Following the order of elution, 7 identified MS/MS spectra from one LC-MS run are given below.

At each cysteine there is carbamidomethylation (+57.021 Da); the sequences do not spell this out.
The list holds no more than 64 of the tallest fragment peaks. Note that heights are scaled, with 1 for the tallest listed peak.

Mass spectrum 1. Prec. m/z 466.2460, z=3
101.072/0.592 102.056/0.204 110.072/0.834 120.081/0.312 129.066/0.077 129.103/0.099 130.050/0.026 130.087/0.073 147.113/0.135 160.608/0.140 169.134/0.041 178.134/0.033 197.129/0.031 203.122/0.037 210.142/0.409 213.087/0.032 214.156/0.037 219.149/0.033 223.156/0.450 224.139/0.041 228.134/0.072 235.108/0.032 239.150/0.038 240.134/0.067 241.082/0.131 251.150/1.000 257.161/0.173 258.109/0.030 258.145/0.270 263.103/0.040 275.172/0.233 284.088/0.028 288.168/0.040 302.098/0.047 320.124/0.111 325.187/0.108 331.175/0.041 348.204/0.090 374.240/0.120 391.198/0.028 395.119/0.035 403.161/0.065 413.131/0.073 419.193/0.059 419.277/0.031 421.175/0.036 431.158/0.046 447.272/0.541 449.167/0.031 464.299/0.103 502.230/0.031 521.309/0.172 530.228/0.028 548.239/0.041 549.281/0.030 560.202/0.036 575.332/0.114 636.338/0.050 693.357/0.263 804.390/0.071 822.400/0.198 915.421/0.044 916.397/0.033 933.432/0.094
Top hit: HIPVQEGDFVQK
Posterior probability: 99%
Also possible: none found
Mods: none
Elemental formula: C63H97N17O19
Calculated mass: 1395.7147 Da
Intensity explained: 80%
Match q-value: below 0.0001
Observed mass: 1395.716 Da
Order not shown by the fragments: H1-I2
Identified fragments:
  101.072 Q immonium
  102.056 E immonium
  110.072 H immonium
  120.081 F immonium
  129.103 y1-H2O
  130.087 y1-NH3
  147.113 y1
  169.134 internal-PV-CO
  197.129 internal-PV
  223.156 a2
  224.139 b4^2
  228.134 internal-VQ
  235.108 internal-DF-CO
  251.150 b2
  257.161 y2-H2O
  258.109 internal-QE
  258.145 y2-NH3
  263.103 internal-DF
  275.172 y2
  284.088 internal-EGD-H2O
  288.168 b5^2
  302.098 internal-EGD
  320.124 internal-GDF
  325.187 internal-PVQ
  348.204 b3
  374.240 y3
  419.193 internal-GDFV
  419.277 a4
  447.272 b4
  449.167 internal-EGDF
  521.309 y4
  575.332 b5
  636.338 y5
  693.357 y6
  804.390 y7-H2O
  822.400 y7
  933.432 y8-NH3

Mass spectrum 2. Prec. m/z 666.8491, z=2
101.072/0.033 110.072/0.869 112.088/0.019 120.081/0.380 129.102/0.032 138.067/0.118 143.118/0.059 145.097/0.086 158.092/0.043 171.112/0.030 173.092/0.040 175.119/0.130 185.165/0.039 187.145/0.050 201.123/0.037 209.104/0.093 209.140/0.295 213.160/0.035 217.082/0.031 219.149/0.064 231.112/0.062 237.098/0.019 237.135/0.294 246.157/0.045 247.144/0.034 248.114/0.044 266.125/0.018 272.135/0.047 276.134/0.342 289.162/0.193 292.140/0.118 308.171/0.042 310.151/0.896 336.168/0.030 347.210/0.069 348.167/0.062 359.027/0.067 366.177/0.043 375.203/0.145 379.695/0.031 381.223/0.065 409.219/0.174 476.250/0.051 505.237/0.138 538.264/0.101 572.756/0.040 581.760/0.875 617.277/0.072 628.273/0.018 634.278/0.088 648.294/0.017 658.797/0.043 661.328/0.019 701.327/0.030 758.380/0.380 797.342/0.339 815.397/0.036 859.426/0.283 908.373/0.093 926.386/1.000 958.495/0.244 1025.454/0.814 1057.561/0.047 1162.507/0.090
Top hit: GAFVVTPSAQEAR
Posterior probability: 99%
Also possible: none found
Mods: none
Elemental formula: C58H93N17O19
Calculated mass: 1331.6834 Da
Intensity explained: 22%
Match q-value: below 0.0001
Observed mass: 1331.684 Da
Order not shown by the fragments: G1-F3, S8-Q10
Identified fragments:
  101.072 a2
  112.088 R-NH3 immonium
  120.081 F immonium
  158.092 y1-NH3
  175.119 y1
  246.157 y2
  276.134 b3
  347.210 a4
  375.203 b4
  379.695 y7^2
  661.328 y6
  758.380 y7
  859.426 y8
  958.495 b10
  1057.561 y10

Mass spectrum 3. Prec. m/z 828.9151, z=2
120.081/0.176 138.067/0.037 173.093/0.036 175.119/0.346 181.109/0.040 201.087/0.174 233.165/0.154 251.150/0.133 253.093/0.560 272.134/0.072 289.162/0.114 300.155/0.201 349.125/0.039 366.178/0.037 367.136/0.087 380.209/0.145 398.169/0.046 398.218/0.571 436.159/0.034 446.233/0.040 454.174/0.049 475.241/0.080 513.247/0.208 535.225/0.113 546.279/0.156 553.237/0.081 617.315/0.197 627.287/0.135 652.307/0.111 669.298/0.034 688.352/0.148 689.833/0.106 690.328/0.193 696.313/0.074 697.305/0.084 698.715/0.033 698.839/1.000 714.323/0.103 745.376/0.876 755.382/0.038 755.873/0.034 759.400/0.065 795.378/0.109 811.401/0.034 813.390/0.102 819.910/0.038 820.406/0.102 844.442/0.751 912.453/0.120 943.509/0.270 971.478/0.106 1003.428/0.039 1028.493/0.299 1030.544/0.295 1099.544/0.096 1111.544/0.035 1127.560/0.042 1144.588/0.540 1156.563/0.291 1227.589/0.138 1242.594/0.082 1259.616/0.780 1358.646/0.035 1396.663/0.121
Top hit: FLHDNSVVGAAAWNR
Posterior probability: 99%
Also possible: none found
Mods: none
Elemental formula: C74H109N23O21
Calculated mass: 1655.8168 Da
Intensity explained: 80%
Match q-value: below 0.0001
Observed mass: 1655.816 Da
Order not shown by the fragments: none
Identified fragments:
  120.081 F immonium
  175.119 y1
  233.165 a2
  251.150 internal-LH
  253.093 internal-HD
  272.134 y2-NH3
  289.162 y2
  366.178 internal-LHD
  367.136 internal-HDN
  380.209 b3-H2O
  398.218 b3
  475.241 y3
  513.247 b4
  546.279 y4
  617.315 y5
  627.287 b5
  688.352 y6
  689.833 y13-H2O^2
  690.328 y13-NH3^2
  696.313 b6-H2O
  698.839 y13^2
  714.323 b6
  745.376 y7
  755.382 y14^2
  795.378 b7-H2O
  813.390 b7
  819.910 p-H2O^2
  820.406 p-NH3^2
  844.442 y8
  912.453 b8
  943.509 y9
  1030.544 y10
  1111.544 b11
  1127.560 y11-NH3
  1144.588 y11
  1242.594 y12-NH3
  1259.616 y12
  1396.663 y13

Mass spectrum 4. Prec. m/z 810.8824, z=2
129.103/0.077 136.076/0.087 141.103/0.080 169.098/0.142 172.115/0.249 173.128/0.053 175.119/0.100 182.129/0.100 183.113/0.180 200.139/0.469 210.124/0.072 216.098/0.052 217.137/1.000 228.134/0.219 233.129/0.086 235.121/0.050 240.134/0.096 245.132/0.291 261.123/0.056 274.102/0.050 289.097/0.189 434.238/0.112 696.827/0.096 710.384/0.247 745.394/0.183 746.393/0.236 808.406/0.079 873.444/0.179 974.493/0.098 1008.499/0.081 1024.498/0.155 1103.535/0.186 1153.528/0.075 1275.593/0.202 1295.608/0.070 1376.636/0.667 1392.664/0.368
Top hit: MITGDETYYLSATR
Posterior probability: 99%
Also possible: none found
Mods: none
Elemental formula: C70H109N17O25S
Calculated mass: 1619.7501 Da
Intensity explained: 48%
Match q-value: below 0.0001
Observed mass: 1619.750 Da
Order not shown by the fragments: M1-I2, G4-D5, Y9-L10, S11-T13
Identified fragments:
  136.076 Y immonium
  175.119 y1
  217.137 a2
  245.132 b2
  274.102 internal-TGD
  434.238 y4
  710.384 y6
  873.444 y7
  974.493 y8
  1103.535 y9
  1275.593 y11
  1376.636 y12

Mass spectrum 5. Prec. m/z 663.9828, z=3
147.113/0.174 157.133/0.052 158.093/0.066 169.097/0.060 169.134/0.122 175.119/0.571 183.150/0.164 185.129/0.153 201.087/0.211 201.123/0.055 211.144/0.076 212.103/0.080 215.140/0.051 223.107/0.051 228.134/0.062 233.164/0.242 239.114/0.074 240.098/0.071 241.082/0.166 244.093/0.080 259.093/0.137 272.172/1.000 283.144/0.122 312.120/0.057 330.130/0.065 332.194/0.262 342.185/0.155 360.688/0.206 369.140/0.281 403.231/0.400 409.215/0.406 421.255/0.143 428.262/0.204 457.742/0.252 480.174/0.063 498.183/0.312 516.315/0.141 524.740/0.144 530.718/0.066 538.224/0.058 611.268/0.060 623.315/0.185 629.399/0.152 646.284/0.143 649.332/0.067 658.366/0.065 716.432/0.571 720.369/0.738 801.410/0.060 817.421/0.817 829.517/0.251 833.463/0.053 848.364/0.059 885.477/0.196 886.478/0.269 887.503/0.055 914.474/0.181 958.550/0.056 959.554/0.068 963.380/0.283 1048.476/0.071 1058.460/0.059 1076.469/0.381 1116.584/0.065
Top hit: YFDLHGDDLPPPGLYDR
Posterior probability: 90%
Also possible: none found
Mods: none
Elemental formula: C92H128N22O28
Calculated mass: 1988.9268 Da
Intensity explained: 37%
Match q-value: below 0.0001
Observed mass: 1988.927 Da
Order not shown by the fragments: Y1-D7, G13-D16
Identified fragments:
  158.093 y1-NH3
  175.119 y1
  283.144 a2
  360.688 y6^2
  409.215 y7^2
  457.742 y8^2
  623.315 y5
  720.369 y6
  817.421 y7
  848.364 b7
  914.474 y8
  963.380 b8
  1048.476 a9
  1058.460 b9-H2O
  1076.469 b9

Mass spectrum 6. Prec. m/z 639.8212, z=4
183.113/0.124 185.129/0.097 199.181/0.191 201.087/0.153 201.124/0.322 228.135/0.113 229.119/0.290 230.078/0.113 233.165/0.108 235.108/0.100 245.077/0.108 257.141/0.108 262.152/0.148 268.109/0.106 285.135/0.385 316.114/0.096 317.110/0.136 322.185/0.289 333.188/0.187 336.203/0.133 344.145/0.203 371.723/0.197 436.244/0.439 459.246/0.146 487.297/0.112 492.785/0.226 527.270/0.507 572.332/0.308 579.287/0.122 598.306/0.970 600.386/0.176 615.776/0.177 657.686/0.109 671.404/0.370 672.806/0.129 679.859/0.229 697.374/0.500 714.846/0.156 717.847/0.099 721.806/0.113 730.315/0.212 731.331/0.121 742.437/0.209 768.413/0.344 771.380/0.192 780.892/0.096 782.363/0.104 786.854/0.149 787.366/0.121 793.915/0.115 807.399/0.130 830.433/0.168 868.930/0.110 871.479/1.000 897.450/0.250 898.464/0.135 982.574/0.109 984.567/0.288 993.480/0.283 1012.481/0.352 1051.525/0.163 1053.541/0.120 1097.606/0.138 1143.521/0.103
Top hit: ALHHLVAEILDNSMDEAVAGHASR
Posterior probability: 99%
Also possible: none found
Mods: none
Elemental formula: C108H174N34O36S
Calculated mass: 2555.2551 Da
Intensity explained: 67%
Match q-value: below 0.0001
Observed mass: 2555.256 Da
Order not shown by the fragments: A1-L2, G20-H21, S23-R24
Identified fragments:
  185.129 b2
  201.087 internal-AE
  201.124 internal-LD-CO
  228.135 internal-VAG
  229.119 internal-LD
  230.078 internal-DN
  245.077 internal-DE
  262.152 y2
  316.114 internal-DEA
  317.110 internal-DNS
  322.185 b3
  333.188 y3
  336.203 b6^2
  371.723 b7^2
  436.244 b8^2
  459.246 b4
  492.785 b9^2
  527.270 y5
  572.332 b5
  598.306 y6
  615.776 y12^2
  671.404 b6
  672.806 y13^2
  697.374 y7
  721.806 y14-NH3^2
  730.315 y14^2
  742.437 b7
  768.413 y8
  786.854 y15^2
  871.479 b8
  897.450 y9
  984.567 b9
  1012.481 y10
  1143.521 y11

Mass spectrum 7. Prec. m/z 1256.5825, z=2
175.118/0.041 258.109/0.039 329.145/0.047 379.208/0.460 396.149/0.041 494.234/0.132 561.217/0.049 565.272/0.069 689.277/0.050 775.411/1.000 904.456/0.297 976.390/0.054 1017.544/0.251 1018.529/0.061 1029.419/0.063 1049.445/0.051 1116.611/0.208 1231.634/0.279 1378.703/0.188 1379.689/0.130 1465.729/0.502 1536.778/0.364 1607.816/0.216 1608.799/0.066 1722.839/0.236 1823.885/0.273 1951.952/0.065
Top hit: GDSTAEQTDAASFDVLEPLADGFR
Posterior probability: 99%
Also possible: none found
Mods: none
Elemental formula: C107H162N28O42
Calculated mass: 2511.1401 Da
Intensity explained: 93%
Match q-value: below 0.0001
Observed mass: 2511.150 Da
Order not shown by the fragments: G1-E6, P18-L19, G22-F23
Identified fragments:
  175.118 y1
  258.109 internal-EQ
  329.145 internal-AEQ
  379.208 y3
  494.234 y4
  561.217 b6
  565.272 y5
  689.277 b7
  775.411 y7
  904.456 y8
  976.390 b10
  1017.544 y9
  1029.419 b11-H2O
  1116.611 y10
  1231.634 y11
  1378.703 y12
  1465.729 y13
  1536.778 y14
  1607.816 y15
  1722.839 y16
  1823.885 y17
  1951.952 y18

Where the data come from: Source species: Paracoccus denitrificans PD1222. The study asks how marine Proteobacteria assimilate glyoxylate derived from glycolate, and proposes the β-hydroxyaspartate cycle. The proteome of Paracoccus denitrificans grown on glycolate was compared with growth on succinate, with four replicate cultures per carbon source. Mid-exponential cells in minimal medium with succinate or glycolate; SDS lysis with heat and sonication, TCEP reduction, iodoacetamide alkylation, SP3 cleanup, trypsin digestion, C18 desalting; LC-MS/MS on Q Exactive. The sample was digested using trypsin. Data acquired on Q Exactive.